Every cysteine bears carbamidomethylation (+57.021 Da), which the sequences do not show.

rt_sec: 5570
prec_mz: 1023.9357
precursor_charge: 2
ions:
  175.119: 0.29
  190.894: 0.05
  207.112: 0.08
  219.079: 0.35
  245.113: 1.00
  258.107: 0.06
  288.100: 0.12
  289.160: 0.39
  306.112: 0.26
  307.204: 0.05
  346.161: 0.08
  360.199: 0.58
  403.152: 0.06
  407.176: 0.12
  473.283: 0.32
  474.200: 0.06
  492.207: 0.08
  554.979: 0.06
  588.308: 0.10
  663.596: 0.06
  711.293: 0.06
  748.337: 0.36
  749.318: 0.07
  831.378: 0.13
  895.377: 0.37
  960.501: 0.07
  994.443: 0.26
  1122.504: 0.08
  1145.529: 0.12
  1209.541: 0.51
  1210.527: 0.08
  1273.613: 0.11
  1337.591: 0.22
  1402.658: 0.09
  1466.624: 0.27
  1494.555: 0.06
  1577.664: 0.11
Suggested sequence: AM(ox)SFQEQSQVM(ox)CDLANR
Match probability: 0.99
Lower-ranked matches: none close
Cleavages seen: 14 of 16
Neutral mass: 2045.857 Da
Stretches of unproven order: A1-M2, F4-Q5
Annotated peaks: y3 (360.199), y10 (1209.541), y2 (289.160), y7 (895.377), y6 (748.337), b2 (219.079), y4 (473.283), y1 (175.119), y12 (1466.624), y8 (994.443), b3 (306.112), y11 (1337.591), y7-CH4SO (831.378), y10-CH4SO (1145.529), b3-H2O (288.100), y13-NH3 (1577.664), y5 (588.308), y9 (1122.504), internal SFQE (492.207), internal QE (258.107)

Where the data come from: Sample species: Phormidium sp. OSCR. The sample: material: cell pellet; treatment: 13C-bicarbonate (2% 13C); setting: stirred photobioreactor, 16:8 h light:dark. The protein sample was treated with trypsin for digestion. MS2 spectra: HCD, acquired on Q Exactive.